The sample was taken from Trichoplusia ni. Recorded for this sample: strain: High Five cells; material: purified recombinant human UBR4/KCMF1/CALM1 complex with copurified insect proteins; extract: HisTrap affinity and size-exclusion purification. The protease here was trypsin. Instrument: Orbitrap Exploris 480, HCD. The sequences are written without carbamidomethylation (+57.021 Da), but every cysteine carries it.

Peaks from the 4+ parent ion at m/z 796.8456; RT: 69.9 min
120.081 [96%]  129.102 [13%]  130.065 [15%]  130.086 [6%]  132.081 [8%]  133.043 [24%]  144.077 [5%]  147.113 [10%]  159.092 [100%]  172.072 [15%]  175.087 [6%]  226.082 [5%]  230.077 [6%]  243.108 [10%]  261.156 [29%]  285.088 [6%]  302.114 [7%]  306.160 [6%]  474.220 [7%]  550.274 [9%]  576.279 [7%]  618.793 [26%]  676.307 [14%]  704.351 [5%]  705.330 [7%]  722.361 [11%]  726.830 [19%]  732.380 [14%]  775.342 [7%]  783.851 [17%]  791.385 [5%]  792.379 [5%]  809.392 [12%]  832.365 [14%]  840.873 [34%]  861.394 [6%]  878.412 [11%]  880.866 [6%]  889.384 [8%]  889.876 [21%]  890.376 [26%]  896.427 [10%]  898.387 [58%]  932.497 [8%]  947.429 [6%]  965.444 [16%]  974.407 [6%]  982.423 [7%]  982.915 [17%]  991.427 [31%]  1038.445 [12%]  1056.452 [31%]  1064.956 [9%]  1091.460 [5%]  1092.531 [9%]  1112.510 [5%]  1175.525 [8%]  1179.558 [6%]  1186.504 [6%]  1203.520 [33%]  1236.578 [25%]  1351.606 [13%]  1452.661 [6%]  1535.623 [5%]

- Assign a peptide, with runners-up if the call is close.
  NGAGLHTASSCFWDNNTDGSCTVRWENK (prob. 99%)

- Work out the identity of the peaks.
  W immonium at 159.092, F immonium at 120.081, y15^2 at 898.387, y14^2 at 840.873, b12 at 1203.520, b11 at 1056.452, y16^2 at 991.427, y2 at 261.156, y10^2 at 618.793, y15-NH3^2 iso1 at 890.376, y10 at 1236.578, C(cam) immonium at 133.043, y15-NH3^2 at 889.876, y12^2 at 726.830, y16-NH3^2 at 982.915, y13^2 at 783.851, b2 at 172.072, y11^2 at 676.307, y5 at 732.380, y14-NH3^2 at 832.365, y1-H2O at 129.102, y11 at 1351.606, b11-H2O at 1038.445, b9 at 809.392, b10-H2O at 878.412, b8 at 722.361, y1 at 147.113, b3 at 243.108, b10 at 896.427, b6 at 550.274, y17^2 at 1064.956, y8 at 1092.531, y15-H2O^2 at 889.384, a12 at 1175.525, y7 at 932.497, int WD at 302.114, b8-NH3 at 705.330, y4 at 576.279, y13-NH3^2 at 775.342, y16-H2O^2 at 982.423, int DN at 230.077, y9 at 1179.558, y12 at 1452.661, y1-NH3 at 130.086, b12-NH3 at 1186.504, a2 at 144.077, b8-H2O at 704.351, b9-H2O at 791.385, b3-NH3 at 226.082

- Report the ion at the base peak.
  The signal at m/z 159.092 corresponds to W immonium, namely the immonium ion of tryptophan.